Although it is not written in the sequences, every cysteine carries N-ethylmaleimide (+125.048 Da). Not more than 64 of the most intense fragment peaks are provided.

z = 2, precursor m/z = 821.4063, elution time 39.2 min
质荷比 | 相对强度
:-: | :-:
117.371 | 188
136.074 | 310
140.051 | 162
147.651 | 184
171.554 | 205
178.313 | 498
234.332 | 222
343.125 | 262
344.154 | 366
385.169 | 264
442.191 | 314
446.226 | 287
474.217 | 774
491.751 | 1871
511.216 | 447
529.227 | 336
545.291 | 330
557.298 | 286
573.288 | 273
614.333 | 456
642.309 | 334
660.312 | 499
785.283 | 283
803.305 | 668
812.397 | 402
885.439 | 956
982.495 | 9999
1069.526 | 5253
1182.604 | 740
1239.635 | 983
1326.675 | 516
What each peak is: y5 557.298, y6 614.333, y9 885.439, y10 982.495, y10++ 491.751, y11 1069.526, y12 1182.604, y13 1239.635, y14 1326.675, b6 573.288, b7 660.312, b4-H2O 385.169, b5-H2O 442.191, b7-H2O 642.309, a6 545.291, p-H2O++ 812.397
Potential peptides:
1. VDTSGLSPPSSGPSPTR | near certain
Modifications: none
Precursor error: -1.5 ppm
Share of listed intensity explained: 82%
Cleavages seen: 8 of 16
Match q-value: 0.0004
Precursor neutral mass: 1640.798 Da
Residues whose order the peaks leave open: V1-T3, P9-S11, P13-R17

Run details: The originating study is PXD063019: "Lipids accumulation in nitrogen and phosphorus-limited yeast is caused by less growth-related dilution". Species listed for the study: Yarrowia lipolytica and Rhodotorula toruloides. Sample conditions: strain: IFO0880; material: cells; method: label-free data-dependent acquisition, Orbitrap Fusion Lumos. The proteins had been digested by trypsin. Fragmentation by HCD.